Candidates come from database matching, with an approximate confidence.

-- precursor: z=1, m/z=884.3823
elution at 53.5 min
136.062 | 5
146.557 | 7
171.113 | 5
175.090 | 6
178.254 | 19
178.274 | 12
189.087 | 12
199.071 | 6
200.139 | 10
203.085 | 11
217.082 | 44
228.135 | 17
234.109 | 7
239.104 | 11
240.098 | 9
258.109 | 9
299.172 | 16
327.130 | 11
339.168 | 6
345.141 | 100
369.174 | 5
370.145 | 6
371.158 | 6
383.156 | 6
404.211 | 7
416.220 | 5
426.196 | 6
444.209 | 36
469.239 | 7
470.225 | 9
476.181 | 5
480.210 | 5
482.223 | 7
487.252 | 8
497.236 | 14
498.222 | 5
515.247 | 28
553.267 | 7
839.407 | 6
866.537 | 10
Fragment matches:
171.113: int. VA
175.090: int. AM-CO
189.087: a2
200.139: int. QV-CO
203.085: int. AM
217.082: b2
228.135: int. QV
239.104: y2
240.098: int. EQ-H2O
258.109: int. EQ
299.172: int. QVA
345.141: b3
370.145: y3
426.196: b4-H2O
444.209: b4
487.252: a5
497.236: b5-H2O
498.222: b5-NH3
515.247: b5
Best candidate: SEQVAMGY [confident, 99%]
Mods: none
Formula: C37H57N9O14S
Monoisotopic mass: 883.3746 Da
Mass error: +0.5 ppm
Explained intensity: 69%
Bond coverage: 5 of 7
Protein: Protein RCC2 (RCC2, Q9P258)
Organism: Homo sapiens

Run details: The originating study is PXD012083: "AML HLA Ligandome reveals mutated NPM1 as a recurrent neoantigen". The biological source of the sample is Homo sapiens. Cell lysis, HLA class I capture with W6/32 or HLA-DR capture with L243 on Protein A Sepharose, acetic acid elution, MWCO filtration, C18 StageTip desalting; nanoLC-MS/MS on in-house C18 columns, Orbitrap Elite (patients) or Fusion Lumos (cell lines). Conditions of this sample: clinical group: acute myeloid leukemia; extract: HLA-bound peptides (immunoprecipitation). Prep note: protease digestion skipped. Fragmentation was carried out by HCD.